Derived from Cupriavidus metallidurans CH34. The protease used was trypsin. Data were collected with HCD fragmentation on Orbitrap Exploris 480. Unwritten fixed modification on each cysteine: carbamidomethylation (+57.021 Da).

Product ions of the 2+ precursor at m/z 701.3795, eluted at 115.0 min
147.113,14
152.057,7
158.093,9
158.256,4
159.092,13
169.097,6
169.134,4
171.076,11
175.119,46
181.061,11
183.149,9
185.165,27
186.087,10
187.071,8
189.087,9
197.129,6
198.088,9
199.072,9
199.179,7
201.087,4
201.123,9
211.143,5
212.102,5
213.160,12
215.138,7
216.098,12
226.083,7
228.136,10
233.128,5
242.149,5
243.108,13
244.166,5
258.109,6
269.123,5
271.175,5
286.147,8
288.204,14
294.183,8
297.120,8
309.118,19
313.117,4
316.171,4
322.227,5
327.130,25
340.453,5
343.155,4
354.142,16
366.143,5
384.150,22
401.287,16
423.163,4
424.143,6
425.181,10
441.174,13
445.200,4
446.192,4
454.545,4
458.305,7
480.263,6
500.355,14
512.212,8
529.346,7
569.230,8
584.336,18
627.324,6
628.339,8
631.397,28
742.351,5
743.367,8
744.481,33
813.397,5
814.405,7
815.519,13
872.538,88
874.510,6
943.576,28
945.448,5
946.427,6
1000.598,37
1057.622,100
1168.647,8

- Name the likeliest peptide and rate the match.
  ESQGGAGALMVLLR (very strong, 99%)

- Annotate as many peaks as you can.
  y1-NH3	158.09
y1	175.12
int. VL-CO	185.17
int. QG	186.09
a2	189.09
int. SQ-H2O	198.09
b2-H2O	199.07
int. VL	213.16
int. SQ	216.10
int. GAL	242.15
int. QGG	243.11
y2-NH3	271.18
y2	288.20
int. ALM	316.17
b3-H2O	327.13
b4-H2O	384.15
y3	401.29
b5-H2O	441.17
y4	500.36
b6-H2O	512.21
b7-H2O	569.23
y5	631.40
y6	744.48
y7	815.52
y8	872.54
y9	943.58
y10	1000.60
y11	1057.62
y12-NH3	1168.65

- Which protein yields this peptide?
  Smr protein/MutS2 C-terminal (Rmet_0683, Q1LQK7), residues 207 to 220.